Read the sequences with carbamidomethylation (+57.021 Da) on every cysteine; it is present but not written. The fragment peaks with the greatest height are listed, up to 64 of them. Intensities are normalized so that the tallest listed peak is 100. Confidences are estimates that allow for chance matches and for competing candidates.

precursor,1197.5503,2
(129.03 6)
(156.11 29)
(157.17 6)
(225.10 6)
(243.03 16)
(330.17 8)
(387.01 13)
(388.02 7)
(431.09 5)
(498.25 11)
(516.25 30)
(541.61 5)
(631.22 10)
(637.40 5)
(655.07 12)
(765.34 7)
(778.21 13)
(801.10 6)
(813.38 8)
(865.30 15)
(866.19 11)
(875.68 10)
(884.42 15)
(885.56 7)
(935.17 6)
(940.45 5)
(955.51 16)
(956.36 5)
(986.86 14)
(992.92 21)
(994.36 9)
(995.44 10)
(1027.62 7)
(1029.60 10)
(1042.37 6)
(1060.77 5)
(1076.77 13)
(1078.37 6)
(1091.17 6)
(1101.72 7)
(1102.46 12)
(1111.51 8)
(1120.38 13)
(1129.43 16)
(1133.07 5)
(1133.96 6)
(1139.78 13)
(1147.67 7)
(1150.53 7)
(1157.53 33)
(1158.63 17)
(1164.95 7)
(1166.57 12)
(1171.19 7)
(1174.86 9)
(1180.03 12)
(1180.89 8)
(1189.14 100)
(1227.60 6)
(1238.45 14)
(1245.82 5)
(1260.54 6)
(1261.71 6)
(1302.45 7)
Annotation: 156.11 = y(1), 243.03 = y(2), 330.17 = y(3), 387.01 = y(4), 516.25 = y(5), 631.22 = y(6), 778.21 = y(7), 865.30 = y(8), 994.36 = y(9), 1150.53 = y(11), 813.38 = b(7), 884.42 = b(8), 955.51 = b(9), 1042.37 = b(10), 1157.53 = b(11), 765.34 = b(15)²⁺, 225.10 = y(2)-H2O, 637.40 = b(5)-H2O, 1227.60 = b(12)-NH3, 129.03 = a(1), 866.19 = y(8)+i, 885.56 = b(8)+i, 956.36 = b(9)+i, 1158.63 = b(11)+i
Hits:
#1 RQEKISAAASDSGVESFDEGSSH, probability 99%
Modifications: none
Molecular formula: C97H152N30O41
Monoisotopic mass: 2393.0731 Da
Precursor mass error: +5.4 ppm
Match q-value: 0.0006

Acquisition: This sample is of Sus scrofa domesticus origin. Extracellular vesicles isolated by differential ultracentrifugation and 0.22 µm filtration; lysed in 8 M urea, trypsin digested; nano-LC C18 75 min gradient on UltiMate 3000 coupled to Orbitrap Fusion Lumos, positive mode, data-dependent acquisition. Recorded for this sample: strain: Duroc; material: seminal plasma extracellular vesicles; method: nano-LC C18, Orbitrap Fusion Lumos, positive mode, data-dependent acquisition. The peptides result from digestion with trypsin. Precursors were fragmented using HCD. Fragments were measured at unit resolution, so match them within 0.5 m/z.